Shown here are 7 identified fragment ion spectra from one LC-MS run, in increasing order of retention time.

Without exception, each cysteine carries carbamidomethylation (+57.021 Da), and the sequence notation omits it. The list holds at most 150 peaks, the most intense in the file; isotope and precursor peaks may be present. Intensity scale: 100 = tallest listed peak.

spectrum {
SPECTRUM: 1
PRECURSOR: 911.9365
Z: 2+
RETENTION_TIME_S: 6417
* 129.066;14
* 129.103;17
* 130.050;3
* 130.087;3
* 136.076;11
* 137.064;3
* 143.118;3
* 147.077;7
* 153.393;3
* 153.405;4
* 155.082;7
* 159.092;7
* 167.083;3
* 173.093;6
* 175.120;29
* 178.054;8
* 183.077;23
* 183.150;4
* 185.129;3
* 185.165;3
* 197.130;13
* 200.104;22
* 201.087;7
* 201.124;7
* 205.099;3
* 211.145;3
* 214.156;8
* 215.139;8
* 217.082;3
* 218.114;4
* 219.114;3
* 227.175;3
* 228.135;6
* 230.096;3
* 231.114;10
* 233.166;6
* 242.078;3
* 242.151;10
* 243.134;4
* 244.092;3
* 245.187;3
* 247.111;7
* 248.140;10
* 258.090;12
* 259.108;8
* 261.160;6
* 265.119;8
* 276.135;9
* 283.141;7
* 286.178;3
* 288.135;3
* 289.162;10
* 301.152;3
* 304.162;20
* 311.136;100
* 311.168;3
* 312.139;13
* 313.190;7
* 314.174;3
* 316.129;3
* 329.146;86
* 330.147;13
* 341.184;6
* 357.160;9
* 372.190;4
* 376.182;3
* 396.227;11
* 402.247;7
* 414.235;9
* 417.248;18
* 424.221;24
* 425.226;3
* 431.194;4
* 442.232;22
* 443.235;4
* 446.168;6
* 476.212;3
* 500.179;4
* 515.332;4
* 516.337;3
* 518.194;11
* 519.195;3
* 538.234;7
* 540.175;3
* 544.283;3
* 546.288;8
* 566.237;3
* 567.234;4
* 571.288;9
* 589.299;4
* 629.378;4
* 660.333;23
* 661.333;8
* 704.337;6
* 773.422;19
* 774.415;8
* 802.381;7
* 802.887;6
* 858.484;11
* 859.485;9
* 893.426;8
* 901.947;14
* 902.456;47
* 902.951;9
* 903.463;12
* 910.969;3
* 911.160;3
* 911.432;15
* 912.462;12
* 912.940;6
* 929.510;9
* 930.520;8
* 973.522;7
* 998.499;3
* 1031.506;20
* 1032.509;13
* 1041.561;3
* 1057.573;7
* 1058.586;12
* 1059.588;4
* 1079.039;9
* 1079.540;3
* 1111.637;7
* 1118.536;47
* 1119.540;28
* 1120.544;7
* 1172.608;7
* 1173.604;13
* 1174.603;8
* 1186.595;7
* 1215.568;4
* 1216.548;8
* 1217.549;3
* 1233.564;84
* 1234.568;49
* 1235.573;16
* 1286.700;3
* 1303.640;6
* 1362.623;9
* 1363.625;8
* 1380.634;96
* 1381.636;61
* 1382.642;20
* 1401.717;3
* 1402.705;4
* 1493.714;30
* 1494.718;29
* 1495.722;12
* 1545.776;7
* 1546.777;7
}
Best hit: EAQLFDSEELNEIER picked at isotope +1
Confidence: confident, 99%
Cleavages seen: 13 of 14 | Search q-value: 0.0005 | Observed mass: 1821.858 Da (M+1 peak)
What each peak is: 311.136 [b3-H2O] | 1380.634 [y11] | 329.146 [b3] | 1233.564 [y10] | 1381.636 [y11 iso1] | 1234.568 [y10 iso1] | 902.456 [y7] | 1118.536 [y9] | 1493.714 [y12] | 1494.718 [y12 iso1] | 175.120 [y1] | 1119.540 [y9 iso1] | 424.221 [b4-H2O] | 660.333 [y5] | 183.077 [b2-H2O] | 442.232 [b4] | 200.104 [int. AQ] | 304.162 [y2] | 1031.506 [y8] | 1382.642 [y11 iso2] | 773.422 [y6] | 417.248 [y3] | 1235.573 [y10 iso2] | 911.432 [prec++] | 330.147 [b3 iso1] | 1032.509 [y8 iso1] | 312.139 [b3-H2O iso1] | 903.463 [y7 iso1] | 1495.722 [y12 iso2] | 242.151 [int. QL] | 571.288 [b5-H2O] | 1362.623 [y11-H2O] | 414.235 [a4] | 546.288 [y4] | 1363.625 [y11-H2O iso1] | 214.156 [int. QL-CO] | 661.333 [y5 iso1] | 215.139 [int. EL-CO] | 1216.548 [y10-NH3] | 201.087 [b2] | 313.190 [int. AQL] | 1120.544 [y9 iso2] | 802.381 [y13-H2O++] | 228.135 [int. LN] | 173.093 [a2] | 261.160 [int. LF] | 233.166 [int. LF-CO] | 802.887 [y13-H2O++ iso1] | 443.235 [b4 iso1] | 243.134 [int. EL] | 589.299 [b5] | 301.152 [a3] | 217.082 [int. SE] | 425.226 [b4-H2O iso1] | 244.092 [int. NE] | 1217.549 [y10-NH3 iso1]

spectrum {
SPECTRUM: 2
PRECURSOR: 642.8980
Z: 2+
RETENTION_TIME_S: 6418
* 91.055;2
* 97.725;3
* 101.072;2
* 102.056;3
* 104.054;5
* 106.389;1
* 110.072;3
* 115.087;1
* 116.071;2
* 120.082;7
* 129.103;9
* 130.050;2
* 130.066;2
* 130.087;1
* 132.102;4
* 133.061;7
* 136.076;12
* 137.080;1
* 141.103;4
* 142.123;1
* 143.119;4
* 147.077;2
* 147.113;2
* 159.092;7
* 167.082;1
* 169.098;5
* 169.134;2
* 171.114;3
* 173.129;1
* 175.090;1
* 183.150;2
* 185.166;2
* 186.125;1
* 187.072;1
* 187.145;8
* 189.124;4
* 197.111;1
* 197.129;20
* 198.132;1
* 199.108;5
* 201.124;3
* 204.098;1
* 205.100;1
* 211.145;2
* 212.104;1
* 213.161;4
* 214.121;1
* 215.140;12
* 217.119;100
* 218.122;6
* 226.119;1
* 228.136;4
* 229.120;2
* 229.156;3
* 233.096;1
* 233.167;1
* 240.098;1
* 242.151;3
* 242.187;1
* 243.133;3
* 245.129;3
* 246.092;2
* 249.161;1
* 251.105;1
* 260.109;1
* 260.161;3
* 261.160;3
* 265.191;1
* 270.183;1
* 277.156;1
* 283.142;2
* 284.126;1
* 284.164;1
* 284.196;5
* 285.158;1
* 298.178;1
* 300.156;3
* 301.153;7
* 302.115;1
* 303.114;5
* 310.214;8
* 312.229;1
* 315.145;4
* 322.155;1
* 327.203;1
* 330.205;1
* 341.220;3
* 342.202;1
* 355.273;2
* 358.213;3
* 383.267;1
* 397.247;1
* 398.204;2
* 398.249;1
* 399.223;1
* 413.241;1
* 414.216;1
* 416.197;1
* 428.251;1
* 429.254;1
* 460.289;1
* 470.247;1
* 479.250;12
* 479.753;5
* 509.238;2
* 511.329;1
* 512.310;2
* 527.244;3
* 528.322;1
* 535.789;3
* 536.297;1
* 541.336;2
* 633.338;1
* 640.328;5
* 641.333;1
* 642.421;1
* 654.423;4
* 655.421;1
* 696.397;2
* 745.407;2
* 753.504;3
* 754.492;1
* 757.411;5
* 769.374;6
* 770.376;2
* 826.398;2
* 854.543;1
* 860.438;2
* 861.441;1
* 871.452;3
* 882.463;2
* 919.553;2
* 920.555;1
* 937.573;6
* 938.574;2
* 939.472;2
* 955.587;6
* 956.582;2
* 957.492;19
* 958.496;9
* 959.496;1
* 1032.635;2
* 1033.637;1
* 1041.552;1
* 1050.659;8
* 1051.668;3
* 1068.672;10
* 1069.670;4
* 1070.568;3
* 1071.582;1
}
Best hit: LKLGEIVTTIPT
Confidence: confident, 99%
Cleavages seen: 7 of 11 | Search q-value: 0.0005 | Observed mass: 1283.781 Da
What each peak is: 217.119 [y2] | 1068.672 [b10] | 1050.659 [b10-H2O] | 955.587 [b9] | 218.122 [y2 iso1] | 937.573 [b9-H2O] | 199.108 [y2-H2O] | 1069.670 [b10 iso1] | 654.423 [b6] | 1051.668 [b10-H2O iso1] | 300.156 [int. LGE] | 102.056 [y1-H2O] | 541.336 [b5] | 938.574 [b9-H2O iso1] | 355.273 [b3] | 854.543 [b8] | 242.187 [b2] | 428.251 [int. KLGE] | 413.241 [y4-H2O] | 655.421 [b6 iso1] | 399.223 [int. GEIV] | 342.202 [int. EIV] | 330.205 [y3]

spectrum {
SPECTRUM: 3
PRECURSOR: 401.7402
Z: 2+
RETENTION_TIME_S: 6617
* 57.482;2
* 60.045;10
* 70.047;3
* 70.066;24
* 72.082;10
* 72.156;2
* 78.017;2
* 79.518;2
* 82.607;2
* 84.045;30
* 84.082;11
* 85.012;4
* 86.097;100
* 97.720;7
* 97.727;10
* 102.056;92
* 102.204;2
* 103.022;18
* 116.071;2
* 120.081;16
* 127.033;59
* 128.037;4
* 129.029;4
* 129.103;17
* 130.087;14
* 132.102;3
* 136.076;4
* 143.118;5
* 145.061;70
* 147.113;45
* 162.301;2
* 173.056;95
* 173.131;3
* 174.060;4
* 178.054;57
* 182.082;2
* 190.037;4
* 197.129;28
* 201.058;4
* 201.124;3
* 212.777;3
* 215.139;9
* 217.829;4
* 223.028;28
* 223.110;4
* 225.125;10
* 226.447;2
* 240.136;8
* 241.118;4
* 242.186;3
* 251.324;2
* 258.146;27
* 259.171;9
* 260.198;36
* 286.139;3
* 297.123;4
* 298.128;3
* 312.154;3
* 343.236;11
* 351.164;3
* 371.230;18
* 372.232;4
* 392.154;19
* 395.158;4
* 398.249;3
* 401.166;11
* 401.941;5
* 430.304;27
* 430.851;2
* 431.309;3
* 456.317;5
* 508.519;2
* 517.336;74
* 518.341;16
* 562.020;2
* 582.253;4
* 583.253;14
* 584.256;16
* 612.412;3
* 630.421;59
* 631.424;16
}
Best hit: GDISAVIK
Confidence: fairly confident, 95%
Cleavages seen: 5 of 7 | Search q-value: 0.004 | Observed mass: 801.466 Da
What each peak is: 86.097 [imm(L/I)] | 173.056 [b2] | 517.336 [y5] | 145.061 [a2] | 630.421 [y6] | 147.113 [y1] | 260.198 [y2] | 258.146 [a3] | 430.304 [y4] | 371.230 [int. ISAV] | 129.103 [y1-H2O] | 631.424 [y6 iso1] | 518.341 [y5 iso1] | 130.087 [y1-NH3] | 84.082 [imm(K-NH3)] | 72.082 [imm(V)] | 60.045 [imm(S)] | 259.171 [y5++] | 372.232 [int. ISAV iso1] | 174.060 [b2 iso1] | 431.309 [y4 iso1] | 286.139 [b3] | 201.124 [int. IS] | 242.186 [y2-H2O] | 612.412 [y6-H2O]

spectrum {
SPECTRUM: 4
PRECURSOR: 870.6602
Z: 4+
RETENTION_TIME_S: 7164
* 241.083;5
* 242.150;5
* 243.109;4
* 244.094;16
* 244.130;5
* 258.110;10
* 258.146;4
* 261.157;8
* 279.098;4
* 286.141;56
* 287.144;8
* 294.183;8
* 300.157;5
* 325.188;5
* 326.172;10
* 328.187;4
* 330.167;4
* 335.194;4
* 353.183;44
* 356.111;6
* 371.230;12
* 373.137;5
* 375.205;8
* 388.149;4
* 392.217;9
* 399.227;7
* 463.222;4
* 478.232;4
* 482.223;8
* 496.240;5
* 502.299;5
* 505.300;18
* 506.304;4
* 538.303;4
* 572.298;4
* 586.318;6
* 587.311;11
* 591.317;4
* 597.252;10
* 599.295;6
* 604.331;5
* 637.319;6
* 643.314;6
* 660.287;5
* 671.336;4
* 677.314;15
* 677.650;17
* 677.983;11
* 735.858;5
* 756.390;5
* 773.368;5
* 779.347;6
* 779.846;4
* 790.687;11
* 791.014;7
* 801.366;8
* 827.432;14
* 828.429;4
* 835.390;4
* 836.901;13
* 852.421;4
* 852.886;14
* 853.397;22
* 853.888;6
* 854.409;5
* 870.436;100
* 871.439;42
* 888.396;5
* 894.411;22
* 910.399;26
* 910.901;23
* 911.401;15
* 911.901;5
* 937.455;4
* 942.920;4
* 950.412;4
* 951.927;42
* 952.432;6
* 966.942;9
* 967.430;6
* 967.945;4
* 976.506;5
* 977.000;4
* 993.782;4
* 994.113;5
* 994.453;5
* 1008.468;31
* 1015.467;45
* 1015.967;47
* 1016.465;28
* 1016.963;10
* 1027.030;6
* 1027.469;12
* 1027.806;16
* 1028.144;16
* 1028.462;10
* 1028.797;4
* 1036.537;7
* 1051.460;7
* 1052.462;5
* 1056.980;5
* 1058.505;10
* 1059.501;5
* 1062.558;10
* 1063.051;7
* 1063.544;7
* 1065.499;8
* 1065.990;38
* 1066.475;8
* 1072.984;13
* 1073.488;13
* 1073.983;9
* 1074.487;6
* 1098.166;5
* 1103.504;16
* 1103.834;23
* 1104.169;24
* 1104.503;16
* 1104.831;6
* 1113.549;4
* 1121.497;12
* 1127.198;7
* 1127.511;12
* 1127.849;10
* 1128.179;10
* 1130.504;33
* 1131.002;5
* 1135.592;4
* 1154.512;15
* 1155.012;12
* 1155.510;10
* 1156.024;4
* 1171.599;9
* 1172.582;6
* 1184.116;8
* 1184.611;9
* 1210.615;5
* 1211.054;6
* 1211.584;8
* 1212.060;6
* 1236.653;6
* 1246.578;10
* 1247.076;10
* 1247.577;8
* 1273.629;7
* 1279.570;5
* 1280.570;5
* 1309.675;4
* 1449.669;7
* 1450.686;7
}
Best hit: VADLTDDEKALYDPIDFNMDEYREDIGTSK picked at isotope +1
Confidence: confident, 99%
Cleavages seen: 17 of 29 | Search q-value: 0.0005 | Observed mass: 3478.612 Da (M+1 peak)
What each peak is: 286.141 [b3] | 1015.967 [y17++ iso1] | 1015.467 [y17++] | 1016.465 [y17++ iso2] | 910.399 [y15++] | 1104.169 [y28+++ iso2] | 1103.834 [y28+++ iso1] | 910.901 [y15++ iso1] | 505.300 [y5] | 677.650 [y17+++ iso1] | 1028.144 [y26+++ iso2] | 1104.503 [y28+++ iso3] | 1103.504 [y28+++] | 1027.806 [y26+++ iso1] | 677.314 [y17+++] | 1154.512 [y19++] | 911.401 [y15++ iso2] | 852.886 [y14++] | 1073.488 [y18++ iso1] | 1072.984 [y18++] | 371.230 [a4] | 1027.469 [y26+++] | 1155.012 [y19++ iso1] | 677.983 [y17+++ iso2] | 1016.963 [y17++ iso3] | 1246.578 [y21++] | 1058.505 [b10] | 326.172 [int. DPI] | 1155.510 [y19++ iso2] | 1247.076 [y21++ iso1] | 392.217 [y4] | 1073.983 [y18++ iso2] | 966.942 [y16++] | 1171.599 [b11] | 1247.577 [y21++ iso2] | 287.144 [b3 iso1] | 1449.669 [b13] | 399.227 [b4] | 1211.054 [y20++] | 779.347 [y13++] | 1074.487 [y18++ iso3] | 599.295 [y10++] | 994.453 [y25+++ iso2] | 1059.501 [b10 iso1] | 911.901 [y15++ iso3] | 300.157 [int. ADL] | 994.113 [y25+++ iso1] | 463.222 [int. ALYD] | 779.846 [y13++ iso1] | 335.194 [y3] | 993.782 [y25+++] | 506.304 [y5 iso1] | 258.146 [a3] | 330.167 [int. DLT]

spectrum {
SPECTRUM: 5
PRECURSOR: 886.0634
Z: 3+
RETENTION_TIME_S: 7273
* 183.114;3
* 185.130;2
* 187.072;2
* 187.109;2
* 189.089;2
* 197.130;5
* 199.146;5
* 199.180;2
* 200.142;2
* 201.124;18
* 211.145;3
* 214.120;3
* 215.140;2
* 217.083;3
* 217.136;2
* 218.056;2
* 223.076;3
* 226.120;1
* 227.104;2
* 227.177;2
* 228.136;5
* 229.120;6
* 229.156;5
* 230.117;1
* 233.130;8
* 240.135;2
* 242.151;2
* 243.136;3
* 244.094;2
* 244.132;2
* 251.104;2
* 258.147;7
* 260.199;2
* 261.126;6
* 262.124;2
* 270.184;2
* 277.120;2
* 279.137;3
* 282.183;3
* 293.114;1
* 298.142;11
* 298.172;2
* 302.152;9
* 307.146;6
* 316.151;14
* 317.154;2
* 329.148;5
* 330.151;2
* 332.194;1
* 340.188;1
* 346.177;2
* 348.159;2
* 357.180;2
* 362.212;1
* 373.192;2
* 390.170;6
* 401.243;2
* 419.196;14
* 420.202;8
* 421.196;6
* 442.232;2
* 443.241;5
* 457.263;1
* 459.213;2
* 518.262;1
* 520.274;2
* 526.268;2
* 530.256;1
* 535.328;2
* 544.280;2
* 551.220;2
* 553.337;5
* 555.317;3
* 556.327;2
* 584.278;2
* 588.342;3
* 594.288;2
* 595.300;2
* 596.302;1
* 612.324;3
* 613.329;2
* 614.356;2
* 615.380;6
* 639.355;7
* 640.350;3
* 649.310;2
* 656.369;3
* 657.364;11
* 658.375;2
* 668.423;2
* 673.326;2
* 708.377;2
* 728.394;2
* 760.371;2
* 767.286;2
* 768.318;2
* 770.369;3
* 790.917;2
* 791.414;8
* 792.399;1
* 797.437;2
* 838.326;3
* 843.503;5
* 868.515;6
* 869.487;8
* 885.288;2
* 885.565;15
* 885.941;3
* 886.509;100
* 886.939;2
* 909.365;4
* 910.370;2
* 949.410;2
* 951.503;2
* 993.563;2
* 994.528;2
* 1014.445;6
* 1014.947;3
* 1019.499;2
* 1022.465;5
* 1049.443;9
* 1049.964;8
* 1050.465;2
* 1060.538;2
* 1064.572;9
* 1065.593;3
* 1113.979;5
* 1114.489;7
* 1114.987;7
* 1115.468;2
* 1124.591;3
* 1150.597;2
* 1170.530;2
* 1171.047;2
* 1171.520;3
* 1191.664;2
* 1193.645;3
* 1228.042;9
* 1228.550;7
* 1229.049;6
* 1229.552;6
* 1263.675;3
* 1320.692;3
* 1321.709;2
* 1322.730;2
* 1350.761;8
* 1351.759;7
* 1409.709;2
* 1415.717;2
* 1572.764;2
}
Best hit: VTDLEAECAELRDMLAASEDECK picked at isotope +1
Confidence: fairly confident, 90%
Cleavages seen: 11 of 22 | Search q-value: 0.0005 | Observed mass: 2655.168 Da (M+1 peak)
What each peak is: 201.124 [b2] | 316.151 [b3] | 298.142 [b3-H2O] | 1049.443 [y18++] | 1228.042 [y21++] | 1114.987 [y19++ iso2] | 1114.489 [y19++ iso1] | 1228.550 [y21++ iso1] | 307.146 [y2] | 1229.552 [y21++ iso3] | 1229.049 [y21++ iso2] | 1113.979 [y19++] | 1022.465 [y9] | 909.365 [y8] | 183.114 [b2-H2O] | 838.326 [y7] | 459.213 [int. TDLE] | 1170.530 [y20++] | 767.286 [y6] | 910.370 [y8 iso1] | 949.410 [y16++] | 317.154 [b3 iso1] | 551.220 [y4]

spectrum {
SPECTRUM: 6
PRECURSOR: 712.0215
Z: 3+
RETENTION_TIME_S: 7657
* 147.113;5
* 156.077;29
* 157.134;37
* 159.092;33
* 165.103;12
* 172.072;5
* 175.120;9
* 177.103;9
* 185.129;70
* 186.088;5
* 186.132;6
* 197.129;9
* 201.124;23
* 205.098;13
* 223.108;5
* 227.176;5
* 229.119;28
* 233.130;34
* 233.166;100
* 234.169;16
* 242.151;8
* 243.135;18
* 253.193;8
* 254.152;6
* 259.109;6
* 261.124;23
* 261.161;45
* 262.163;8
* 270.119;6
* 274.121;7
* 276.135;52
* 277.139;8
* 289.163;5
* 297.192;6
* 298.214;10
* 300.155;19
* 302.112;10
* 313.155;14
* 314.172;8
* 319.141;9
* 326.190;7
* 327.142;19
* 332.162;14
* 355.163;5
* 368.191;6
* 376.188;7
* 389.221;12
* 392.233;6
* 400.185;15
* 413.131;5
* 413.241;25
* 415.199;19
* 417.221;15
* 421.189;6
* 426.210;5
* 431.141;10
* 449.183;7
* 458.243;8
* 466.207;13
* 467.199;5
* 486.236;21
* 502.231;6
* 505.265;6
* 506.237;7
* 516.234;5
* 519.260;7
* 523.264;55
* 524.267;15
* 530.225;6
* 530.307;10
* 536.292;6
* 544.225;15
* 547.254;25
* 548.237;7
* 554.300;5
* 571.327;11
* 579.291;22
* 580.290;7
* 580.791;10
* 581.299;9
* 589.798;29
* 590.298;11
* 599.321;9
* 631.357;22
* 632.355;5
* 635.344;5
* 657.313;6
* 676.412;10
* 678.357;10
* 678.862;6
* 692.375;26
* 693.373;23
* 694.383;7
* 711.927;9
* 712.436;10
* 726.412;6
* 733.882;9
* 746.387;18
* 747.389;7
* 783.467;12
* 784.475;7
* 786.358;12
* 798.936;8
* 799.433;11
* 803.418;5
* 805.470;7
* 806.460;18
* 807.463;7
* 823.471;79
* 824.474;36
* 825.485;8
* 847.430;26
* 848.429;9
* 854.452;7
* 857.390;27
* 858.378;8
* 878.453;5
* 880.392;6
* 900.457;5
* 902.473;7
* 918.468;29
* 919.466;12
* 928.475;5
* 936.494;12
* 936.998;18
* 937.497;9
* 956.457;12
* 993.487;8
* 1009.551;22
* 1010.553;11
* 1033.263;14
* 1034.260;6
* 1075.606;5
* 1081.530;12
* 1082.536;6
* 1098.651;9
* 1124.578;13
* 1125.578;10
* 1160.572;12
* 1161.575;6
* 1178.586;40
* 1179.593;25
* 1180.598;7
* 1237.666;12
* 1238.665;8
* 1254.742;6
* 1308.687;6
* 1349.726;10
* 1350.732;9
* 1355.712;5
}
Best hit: N[+0.9840]GEELLEAVPYATDTIQNR
Confidence: fairly confident, 90%
Cleavages seen: 15 of 18 | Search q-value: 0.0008 | Observed mass: 2133.043 Da
What each peak is: 1178.586 [y10] | 918.468 [y8] | 589.798 [y10++] | 857.390 [b8] | 847.430 [y7] | 1179.593 [y10 iso1] | 631.357 [y5] | 746.387 [y6] | 417.221 [y3] | 544.225 [b5] | 1081.530 [y9] | 786.358 [b7] | 919.466 [y8 iso1] | 956.457 [b9] | 1160.572 [y10-H2O] | 590.298 [y10++ iso1] | 580.791 [y10-H2O++] | 431.141 [b4] | 530.307 [y4] | 848.429 [y7 iso1] | 175.120 [y1] | 747.389 [y6 iso1] | 1180.598 [y10 iso2] | 1161.575 [y10-H2O iso1] | 657.313 [b6] | 1082.536 [y9 iso1] | 632.355 [y5 iso1] | 413.131 [b4-H2O] | 900.457 [y8-H2O] | 516.234 [a5] | 289.163 [y2]

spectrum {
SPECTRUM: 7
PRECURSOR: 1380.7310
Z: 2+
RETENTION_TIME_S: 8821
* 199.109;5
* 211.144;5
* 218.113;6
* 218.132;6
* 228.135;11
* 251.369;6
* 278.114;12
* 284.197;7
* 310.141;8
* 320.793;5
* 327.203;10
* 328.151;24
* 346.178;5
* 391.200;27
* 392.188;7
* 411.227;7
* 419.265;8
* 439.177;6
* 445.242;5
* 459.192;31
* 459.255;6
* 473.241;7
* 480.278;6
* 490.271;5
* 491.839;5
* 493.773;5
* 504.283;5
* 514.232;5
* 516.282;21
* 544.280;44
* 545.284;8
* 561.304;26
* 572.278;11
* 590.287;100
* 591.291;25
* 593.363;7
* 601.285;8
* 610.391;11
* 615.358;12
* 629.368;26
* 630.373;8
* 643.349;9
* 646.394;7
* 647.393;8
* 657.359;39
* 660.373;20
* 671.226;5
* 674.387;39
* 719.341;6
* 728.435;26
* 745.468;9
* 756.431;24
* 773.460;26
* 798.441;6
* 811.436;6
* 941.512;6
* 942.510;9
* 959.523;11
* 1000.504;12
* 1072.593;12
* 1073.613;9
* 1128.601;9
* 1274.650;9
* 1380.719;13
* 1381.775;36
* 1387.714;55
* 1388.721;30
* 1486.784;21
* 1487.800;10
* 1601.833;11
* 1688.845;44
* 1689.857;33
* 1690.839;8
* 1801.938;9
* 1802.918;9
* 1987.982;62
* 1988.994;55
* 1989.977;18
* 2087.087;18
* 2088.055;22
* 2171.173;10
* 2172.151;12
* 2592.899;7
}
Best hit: LGLYNLVGEISDVGTTKPIAEPTEML
Confidence: confident, 99%
Cleavages seen: 14 of 25 | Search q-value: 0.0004 | Observed mass: 2759.447 Da
What each peak is: 590.287 [y5] | 1987.982 [y19] | 1988.994 [y19 iso1] | 1387.714 [y13] | 544.280 [b5-NH3] | 1688.845 [y16] | 657.359 [b6-NH3] | 674.387 [b6] | 1689.857 [y16 iso1] | 459.192 [int. PTEM] | 1388.721 [y13 iso1] | 391.200 [int. LYN] | 561.304 [b5] | 773.460 [b7] | 591.291 [y5 iso1] | 328.151 [int. EPT] | 756.431 [b7-NH3] | 1486.784 [y14] | 2087.087 [y20] | 1380.719 [prec++] | 1072.593 [b10] | 278.114 [int. YN] | 1000.504 [y9] | 572.278 [y5-H2O] | 1601.833 [y15] | 959.523 [b9] | 228.135 [int. NL] | 327.203 [int. NLV] | 2171.173 [b21] | 942.510 [b9-NH3] | 745.468 [a7] | 1128.601 [y10] | 1801.938 [y17] | 1274.650 [b12] | 310.141 [int. EPT-H2O] | 545.284 [b5-NH3 iso1] | 646.394 [a6] | 392.188 [y3] | 284.197 [b3] | 411.227 [int. PIAE] | 719.341 [y6] | 941.512 [b9-H2O] | 199.109 [int. PT] | 504.283 [int. LYNL] | 211.144 [int. PI] | 490.271 [int. YNLV]

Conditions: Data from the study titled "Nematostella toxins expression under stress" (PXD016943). Source organism: Nematostella vectensis. Conditions of this sample: material: whole polyps (3 females pooled); strain: North Carolina population; treatment: control (20 °C, normal conditions). Proteolysis was carried out with trypsin. The spectra come from Q Exactive, and fragmentation was by HCD.